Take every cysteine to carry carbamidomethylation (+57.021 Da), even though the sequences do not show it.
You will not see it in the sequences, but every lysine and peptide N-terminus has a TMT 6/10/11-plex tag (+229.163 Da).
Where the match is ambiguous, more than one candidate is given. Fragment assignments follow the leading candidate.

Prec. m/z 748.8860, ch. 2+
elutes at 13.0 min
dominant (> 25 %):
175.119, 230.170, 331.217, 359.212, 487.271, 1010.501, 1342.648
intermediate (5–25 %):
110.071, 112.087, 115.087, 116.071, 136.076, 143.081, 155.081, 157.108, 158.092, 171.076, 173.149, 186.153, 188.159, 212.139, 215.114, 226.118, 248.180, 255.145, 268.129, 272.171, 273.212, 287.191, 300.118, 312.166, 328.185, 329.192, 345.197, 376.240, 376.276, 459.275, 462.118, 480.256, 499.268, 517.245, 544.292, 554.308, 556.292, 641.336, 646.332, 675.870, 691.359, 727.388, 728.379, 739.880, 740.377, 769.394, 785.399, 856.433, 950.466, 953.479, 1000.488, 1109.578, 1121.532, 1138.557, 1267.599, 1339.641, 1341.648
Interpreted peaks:
ion	m/z
y(1) +R	175.119
y(2) +P	272.171
y(3) +G	329.192
y(6) +GPA	554.308
y(9) +GAS	769.394
y(11) +PS	953.479
y(12) +G	1010.501
y(13) +Q	1138.557
b(1) +E	359.212
b(2) +Q	487.271
b(3) +G	544.292
b(5) +PS	728.379
b(6) +G	785.399
b(7) +A	856.433
b(9) +SG	1000.488
y(1)-H2O	157.108
y(1)-NH3	158.092
y(2)-NH3	255.145
y(3)-NH3	312.166
y(5)-NH3	480.256
y(13)-NH3	1121.532
a(1)	331.217
a(2)	459.275
prec-H2O(2+)	739.880
prec-NH3(2+)	740.377
int. GP	155.081
int. GPA	226.118
R-NH3 immonium	112.087
intact tag	230.170
Top hit: EQGPSGASGPAGPR
Reliability: 0.99
Other candidates: n/a
Precursor error: -0.5 ppm | Bonds covered: 11 of 13 | Protein's organism: Homo sapiens | Residues whose order the peaks leave open: P4-S5, P10-A11

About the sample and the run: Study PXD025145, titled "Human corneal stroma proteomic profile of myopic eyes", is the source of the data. Sample: Homo sapiens. Experimental condition: run type: fraction series; material: corneal stroma tissue (surgical lenticule); clinical group: myopia; tmt channels: low myopia (3 pools) and high myopia (3 pools); fraction: fraction 2. Protease used: trypsin. Tandem mass spectra were obtained on Q Exactive by means of HCD fragmentation.